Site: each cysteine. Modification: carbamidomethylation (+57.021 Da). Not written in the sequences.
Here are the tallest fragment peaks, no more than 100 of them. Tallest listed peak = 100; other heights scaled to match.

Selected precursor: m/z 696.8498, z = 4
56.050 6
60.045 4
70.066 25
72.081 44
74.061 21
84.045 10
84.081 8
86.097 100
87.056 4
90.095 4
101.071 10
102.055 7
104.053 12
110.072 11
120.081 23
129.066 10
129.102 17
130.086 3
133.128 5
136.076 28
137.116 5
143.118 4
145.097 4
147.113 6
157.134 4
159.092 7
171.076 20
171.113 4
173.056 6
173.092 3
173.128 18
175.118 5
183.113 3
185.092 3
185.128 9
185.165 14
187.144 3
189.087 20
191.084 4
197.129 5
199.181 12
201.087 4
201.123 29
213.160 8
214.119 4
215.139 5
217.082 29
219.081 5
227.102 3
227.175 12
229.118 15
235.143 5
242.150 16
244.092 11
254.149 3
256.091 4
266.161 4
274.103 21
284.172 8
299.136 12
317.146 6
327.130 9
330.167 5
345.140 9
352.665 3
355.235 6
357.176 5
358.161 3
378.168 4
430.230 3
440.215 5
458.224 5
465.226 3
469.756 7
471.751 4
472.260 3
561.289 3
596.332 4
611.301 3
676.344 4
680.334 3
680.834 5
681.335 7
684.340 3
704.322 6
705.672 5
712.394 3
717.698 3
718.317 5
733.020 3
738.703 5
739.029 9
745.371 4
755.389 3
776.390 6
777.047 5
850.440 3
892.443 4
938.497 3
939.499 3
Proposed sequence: TDGALLVNAM(ox)FFKPHWDEKFHHK
Est. probability: 0.90
Modifications: oxidation on M10; Elemental formula: C130H186N34O33S; Calculated monoisotopic mass: 2783.3642 Da; Cleavages seen: 8 of 22; From protein: Serpin H1 (SERPINH1, P50454); Position in protein: 195-217; Observed mass: 2783.370 Da
Annotation: 70.066 -> imm. P, 72.081 -> imm. V, 74.061 -> y1^2+, 84.045 -> imm. E-H2O, 84.081 -> imm. K-NH3, 86.097 -> imm. L/I, 87.056 -> imm. N, 101.071 -> int GA-CO, 102.055 -> imm. E, 104.053 -> imm. M, 110.072 -> imm. H, 120.081 -> imm. F, 129.066 -> int GA, 129.102 -> y1-H2O, 130.086 -> y1-NH3, 147.113 -> y1, 157.134 -> int AL-CO, 159.092 -> imm. W, 173.056 -> int DG, 185.128 -> int AL, 185.165 -> int LV-CO, 189.087 -> a2, 191.084 -> int AM(ox)-CO, 199.181 -> int LL-CO, 213.160 -> int LV, 214.119 -> int VN, 217.082 -> b2, 219.081 -> int AM(ox), 227.175 -> int LL, 242.150 -> int GAL, 244.092 -> int DGA, 256.091 -> b3-H2O, 266.161 -> y2-H2O, 274.103 -> b3, 284.172 -> y2, 317.146 -> a4, 327.130 -> b4-H2O, 345.140 -> b4, 355.235 -> int GALL, 357.176 -> int DGAL, 430.230 -> a5, 440.215 -> b5-H2O, 458.224 -> b5, 680.834 -> y10^2+, 681.335 -> y10^2+ isotope, 705.672 -> y16^3+, 776.390 -> y18^3+, 938.497 -> b10-CH4SO, 939.499 -> b10-CH4SO isotope

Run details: The specimen is from Homo sapiens. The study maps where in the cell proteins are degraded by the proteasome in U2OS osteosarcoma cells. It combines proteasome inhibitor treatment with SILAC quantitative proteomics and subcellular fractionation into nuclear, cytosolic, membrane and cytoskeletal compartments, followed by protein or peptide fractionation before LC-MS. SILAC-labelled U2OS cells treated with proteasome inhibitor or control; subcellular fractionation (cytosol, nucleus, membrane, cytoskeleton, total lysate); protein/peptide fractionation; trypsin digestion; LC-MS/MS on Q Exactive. The sample: strain: U2OS; material: cells; method: SILAC labelling, Q Exactive. Proteins were proteolysed with trypsin. Fragmentation was done with HCD.